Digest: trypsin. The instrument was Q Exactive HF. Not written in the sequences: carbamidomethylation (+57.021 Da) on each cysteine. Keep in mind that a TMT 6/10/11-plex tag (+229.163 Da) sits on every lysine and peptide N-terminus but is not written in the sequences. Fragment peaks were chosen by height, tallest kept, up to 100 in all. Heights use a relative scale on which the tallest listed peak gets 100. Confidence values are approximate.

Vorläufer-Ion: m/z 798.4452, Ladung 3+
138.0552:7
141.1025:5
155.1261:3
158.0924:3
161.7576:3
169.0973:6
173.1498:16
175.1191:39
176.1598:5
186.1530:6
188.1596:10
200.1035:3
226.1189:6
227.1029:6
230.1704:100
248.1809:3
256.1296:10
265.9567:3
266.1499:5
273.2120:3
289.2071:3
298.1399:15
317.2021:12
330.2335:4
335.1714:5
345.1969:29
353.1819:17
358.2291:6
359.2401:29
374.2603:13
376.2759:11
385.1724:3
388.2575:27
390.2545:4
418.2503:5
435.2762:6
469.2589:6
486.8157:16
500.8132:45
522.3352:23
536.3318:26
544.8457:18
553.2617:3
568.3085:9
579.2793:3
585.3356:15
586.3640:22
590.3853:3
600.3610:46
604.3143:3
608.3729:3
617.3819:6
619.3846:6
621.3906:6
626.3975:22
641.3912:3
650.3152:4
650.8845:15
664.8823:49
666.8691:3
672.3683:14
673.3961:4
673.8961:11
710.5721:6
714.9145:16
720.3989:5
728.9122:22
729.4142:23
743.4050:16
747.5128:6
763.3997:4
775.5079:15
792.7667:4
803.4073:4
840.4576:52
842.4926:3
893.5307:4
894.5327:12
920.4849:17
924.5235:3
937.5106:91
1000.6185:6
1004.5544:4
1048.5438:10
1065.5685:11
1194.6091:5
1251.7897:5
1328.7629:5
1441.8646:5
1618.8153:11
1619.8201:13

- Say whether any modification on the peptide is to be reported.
  No reportable modification.

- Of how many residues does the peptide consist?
  Its length is 18 residues.

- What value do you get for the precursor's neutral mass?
  That works out to 2392.314 Da: (m/z − 1.00728) × 3.

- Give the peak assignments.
  y1+ (175.1191), y3+ (359.2401), y5+ (585.3356), y6+ (672.3683), y7+ (743.4050), y8+ (840.4576), y9+ (937.5106), y9++ (469.2589), y10+ (1065.5685), y11+ (1194.6091), y15+ (1618.8153), b1+ (317.2021), b2+ (418.2503), b3+ (775.5079), b3++ (388.2575), b5+ (1000.6185), b5++ (500.8132), b6++ (536.3318), b7++ (600.3610), b8+ (1328.7629), b8++ (664.8823), b9++ (728.9122), y1-NH3+ (158.0924), y5-NH3+ (568.3085), y9-NH3+ (920.4849), y10-NH3+ (1048.5438), b9-NH3++ (720.3989), a1+ (289.2071), a2+ (390.2545), a3+ (747.5128), precursor-NH3+++ (792.7667), internal PA-CO (141.1025), internal PA (169.0973), internal QA (200.1035), internal PQ (226.1189), internal PE (227.1029), internal PAS (256.1296), internal PPA (266.1499), internal PEA (298.1399), internal PPAS (353.1819), internal ASPE (385.1724), internal PASPEA (553.2617), internal PPASPE (579.2793), whole tag (230.1704), b9++ isotope (729.4142), y15+ isotope (1619.8201)

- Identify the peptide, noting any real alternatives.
  STKPQAQEQPPASPEALR
Certainty: 0.99

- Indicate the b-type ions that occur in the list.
  b1, b2, b3, b5, b6, b7, b8 and b9.

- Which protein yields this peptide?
  Proline dehydrogenase 1, mitochondrial (Prodh, Q9WU79), residues 20 to 37.

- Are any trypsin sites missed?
  None.

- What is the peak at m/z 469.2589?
  The peak at m/z 469.2589 is the ion y9++, which here means the last 9 residues (PPASPEALR), charge 2+.